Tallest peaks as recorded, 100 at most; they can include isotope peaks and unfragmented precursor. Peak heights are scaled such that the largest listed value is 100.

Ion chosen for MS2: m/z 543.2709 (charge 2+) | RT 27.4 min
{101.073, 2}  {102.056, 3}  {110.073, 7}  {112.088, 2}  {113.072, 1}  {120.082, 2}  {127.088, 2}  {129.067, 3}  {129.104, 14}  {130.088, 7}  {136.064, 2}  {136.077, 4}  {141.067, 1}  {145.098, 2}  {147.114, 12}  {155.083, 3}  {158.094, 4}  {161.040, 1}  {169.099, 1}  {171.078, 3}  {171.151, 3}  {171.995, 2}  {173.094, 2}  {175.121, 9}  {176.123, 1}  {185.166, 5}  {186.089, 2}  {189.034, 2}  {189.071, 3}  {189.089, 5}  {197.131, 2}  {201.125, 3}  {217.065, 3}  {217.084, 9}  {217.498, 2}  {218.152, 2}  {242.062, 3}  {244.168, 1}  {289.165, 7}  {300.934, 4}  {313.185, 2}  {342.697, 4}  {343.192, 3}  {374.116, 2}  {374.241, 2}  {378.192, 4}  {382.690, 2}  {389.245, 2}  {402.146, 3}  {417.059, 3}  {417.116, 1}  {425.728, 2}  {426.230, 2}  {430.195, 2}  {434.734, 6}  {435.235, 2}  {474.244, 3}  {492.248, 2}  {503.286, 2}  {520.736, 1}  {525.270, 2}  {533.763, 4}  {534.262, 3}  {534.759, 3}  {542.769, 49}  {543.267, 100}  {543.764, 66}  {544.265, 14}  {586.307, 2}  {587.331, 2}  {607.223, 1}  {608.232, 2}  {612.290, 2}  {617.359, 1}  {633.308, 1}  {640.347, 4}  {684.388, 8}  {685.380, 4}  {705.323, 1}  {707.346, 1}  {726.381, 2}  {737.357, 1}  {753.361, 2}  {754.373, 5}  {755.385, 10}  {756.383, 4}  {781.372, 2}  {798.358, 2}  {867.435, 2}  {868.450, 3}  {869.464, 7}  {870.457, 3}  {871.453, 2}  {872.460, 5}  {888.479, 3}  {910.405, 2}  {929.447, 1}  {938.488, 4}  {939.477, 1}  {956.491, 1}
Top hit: M[Oxidation]S[Dehydrated]ANPIANGGR
How sure: fairly confident
Other candidates: none
Elemental formula: C43H72N16O15S
Monoisotopic mass: 1084.5084 Da
Matched intensity: 45%
Cleavages seen: 7 of 10
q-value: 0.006
Measured neutral mass: 1084.527 Da
Order taken from the database: A3-N4, A7-N8
Fragment matches: 112.088 imm(R-NH3); 158.094 y1-NH3; 175.121 y1; 176.123 y1 iso1; 189.071 a2; 217.065 b2; 289.165 y3; 342.697 y7^2+; 402.146 b4; 474.244 y5; 543.267 p^2+; 543.764 p^2+ iso1; 544.265 p^2+ iso2; 587.331 y6; 612.290 b6; 684.388 y7; 869.464 y9; 938.488 y10

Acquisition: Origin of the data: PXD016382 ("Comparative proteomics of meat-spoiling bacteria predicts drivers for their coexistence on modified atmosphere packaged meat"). Sample details: material: bacterial cells; medium: meat simulation medium; time: exponential growth phase. Digested with trypsin. Mass spectrometer: Q Exactive HF-X. Fragmentation method: HCD.